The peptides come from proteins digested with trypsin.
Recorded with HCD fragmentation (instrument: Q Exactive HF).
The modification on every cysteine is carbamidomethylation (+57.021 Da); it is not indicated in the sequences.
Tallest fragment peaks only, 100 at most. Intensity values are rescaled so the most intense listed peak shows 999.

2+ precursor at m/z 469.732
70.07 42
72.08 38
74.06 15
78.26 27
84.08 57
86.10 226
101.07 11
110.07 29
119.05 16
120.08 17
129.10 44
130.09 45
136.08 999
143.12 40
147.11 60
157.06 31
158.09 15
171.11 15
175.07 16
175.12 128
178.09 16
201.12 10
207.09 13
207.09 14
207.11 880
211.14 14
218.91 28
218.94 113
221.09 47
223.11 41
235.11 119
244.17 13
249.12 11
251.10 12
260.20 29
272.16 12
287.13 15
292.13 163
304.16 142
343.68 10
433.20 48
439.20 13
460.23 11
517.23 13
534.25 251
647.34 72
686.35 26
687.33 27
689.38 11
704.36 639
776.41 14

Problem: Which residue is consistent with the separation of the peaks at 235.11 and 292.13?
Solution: That is a gap of 57.02, so it matches glycine (G) (residue mass 57.02).

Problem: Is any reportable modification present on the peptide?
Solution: Negative.

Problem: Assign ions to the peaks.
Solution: y1 +R (175.12); y2 +E (304.16); y3 +E (433.20); y4 +T (534.25); y5 +L (647.34); y6 +G (704.36); b2 +AY (235.11); b3 +G (292.13); y1-NH3 (158.09); y2-NH3 (287.13); y4-NH3 (517.23); y6-H2O (686.35); y6-NH3 (687.33); y6-H2O²⁺ (343.68); a2 (207.11); internal GL-CO (143.12); internal GL (171.11); internal YG (221.09); internal GLT (272.16); T immonium (74.06); L/I immonium (86.10); Y immonium (136.08)

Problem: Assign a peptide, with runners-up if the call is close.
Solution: AYGLTEER
Conf.: confident, 99%

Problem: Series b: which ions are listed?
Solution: b2 and b3.